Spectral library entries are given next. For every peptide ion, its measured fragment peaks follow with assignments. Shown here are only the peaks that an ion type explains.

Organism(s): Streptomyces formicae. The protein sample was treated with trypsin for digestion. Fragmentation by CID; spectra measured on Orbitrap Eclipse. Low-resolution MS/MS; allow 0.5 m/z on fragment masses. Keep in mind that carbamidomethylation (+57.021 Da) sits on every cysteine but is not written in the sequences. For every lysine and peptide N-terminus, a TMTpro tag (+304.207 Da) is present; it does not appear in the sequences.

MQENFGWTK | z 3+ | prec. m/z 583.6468
369.75 12 y3++
451.30 76 y1+
452.20 6 y1+ 13C
471.79 8 y5++
477.68 33 b5++
506.22 23 b6++
547.29 6 b2-NH3+
552.35 100 y2+
564.23 5 b2+
599.32 34 b7++
649.75 69 b8++
720.44 9 y3-H2O+
795.57 14 y4+
807.40 17 b4+
954.50 20 b5+
955.44 8 b5+ 13C
1011.45 37 b6+
1012.44 17 b6+ 13C
Assignment confidence: 99%